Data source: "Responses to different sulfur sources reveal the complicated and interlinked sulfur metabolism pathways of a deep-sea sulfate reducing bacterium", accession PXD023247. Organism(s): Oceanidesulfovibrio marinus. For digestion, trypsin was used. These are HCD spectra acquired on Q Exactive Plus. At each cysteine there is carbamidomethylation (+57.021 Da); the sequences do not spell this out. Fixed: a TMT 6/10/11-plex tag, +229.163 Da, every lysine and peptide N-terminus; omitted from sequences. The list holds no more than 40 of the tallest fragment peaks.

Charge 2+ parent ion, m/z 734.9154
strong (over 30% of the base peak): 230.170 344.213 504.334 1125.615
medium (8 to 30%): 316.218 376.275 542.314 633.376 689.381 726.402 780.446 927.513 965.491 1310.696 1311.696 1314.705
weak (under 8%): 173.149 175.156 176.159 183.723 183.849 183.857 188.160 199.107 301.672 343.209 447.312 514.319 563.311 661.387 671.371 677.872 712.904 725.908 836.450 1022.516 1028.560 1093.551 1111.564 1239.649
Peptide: NPTFFEGAK
P(correct): 99%
Modified residues: only the fixed ones
Molecular formula: C63[13C]8H107N13[15N]2O18
Theoretical neutral mass: 1467.8128 Da
Precursor mass error: +2.4 ppm
Matched intensity: 80%
Bonds covered: 8 of 8
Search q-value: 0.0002
Precursor neutral mass: 1467.816 Da
Labelled peaks: b1 at 344.213, intact tag at 230.170, y8 at 1125.615, y3 at 504.334, y1 at 376.275, a1 at 316.218, prec-NH3(2+) at 726.402, y5 at 780.446, y6 at 927.513, y4 at 633.376, b4 at 689.381, b6 at 965.491, b3 at 542.314, prec-H2O(2+) at 725.908, b5 at 836.450, y2 at 447.312, y8(2+) at 563.311, b7 at 1022.516, a4 at 661.387, y7 at 1028.560, a3 at 514.319, b8 at 1093.551, b4-H2O at 671.371, internal PT at 199.107